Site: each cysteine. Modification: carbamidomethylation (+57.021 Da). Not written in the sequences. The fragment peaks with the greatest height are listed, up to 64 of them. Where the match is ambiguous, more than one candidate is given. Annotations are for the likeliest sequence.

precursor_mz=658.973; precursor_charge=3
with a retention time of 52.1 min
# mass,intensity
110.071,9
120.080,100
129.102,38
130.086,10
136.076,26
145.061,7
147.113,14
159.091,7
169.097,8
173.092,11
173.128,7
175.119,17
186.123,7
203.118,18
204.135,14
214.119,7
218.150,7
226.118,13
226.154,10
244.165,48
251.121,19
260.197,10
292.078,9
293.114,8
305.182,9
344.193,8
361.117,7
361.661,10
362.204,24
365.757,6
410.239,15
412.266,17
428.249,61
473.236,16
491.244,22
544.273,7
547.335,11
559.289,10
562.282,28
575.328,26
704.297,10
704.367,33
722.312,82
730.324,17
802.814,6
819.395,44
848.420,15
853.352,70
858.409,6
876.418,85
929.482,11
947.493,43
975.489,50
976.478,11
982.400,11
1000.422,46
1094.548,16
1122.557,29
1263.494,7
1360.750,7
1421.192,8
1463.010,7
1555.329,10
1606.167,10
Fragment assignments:
mz,ion
147.113,y1+
204.135,y2+
305.182,y3+
362.204,y4+
491.244,y5+
562.282,y6+
722.312,y7+
361.661,y7++
853.352,y8+
1000.422,y9+
412.266,b4+
575.328,b5+
704.367,b6+
819.395,b7+
876.418,b8+
975.489,b9+
1122.557,b10+
129.102,y1-H2O+
130.086,y1-NH3+
186.123,y2-H2O+
344.193,y4-H2O+
173.092,y4-NH3++
473.236,y5-H2O+
544.273,y6-H2O+
704.297,y7-H2O+
982.400,y9-H2O+
858.409,b8-H2O+
547.335,a5+
848.420,a8+
947.493,a9+
292.078,internal MC
293.114,internal YE
361.117,internal CAE
120.080,immonium F
136.076,immonium Y
Best hit: GRVVYEN[+0.9840]GVFMCAEGTGK [0.99]
Monoisotopic mass: 1973.8975 Da
Share of listed intensity explained: 71%
Bond coverage: 14 of 17
From protein: Dihydropyrimidinase-related protein 5 (DPYSL5, Q9BPU6)
Protein positions: 443-460
Taxon: Homo sapiens
Measured neutral mass: 1973.897 Da
Residues whose order the peaks leave open: G1-V4

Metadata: Source species: Homo sapiens. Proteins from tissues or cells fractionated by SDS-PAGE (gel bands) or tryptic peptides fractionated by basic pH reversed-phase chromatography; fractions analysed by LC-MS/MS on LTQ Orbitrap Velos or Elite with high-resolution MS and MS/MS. Sample details: clinical group: histologically normal; time: adult; material: spinal cord; extract: basic reversed-phase peptide fractionation; method: basic reversed-phase fractionation, LTQ Orbitrap Elite; fraction: 05. Digested with trypsin. Fragmentation was carried out by HCD.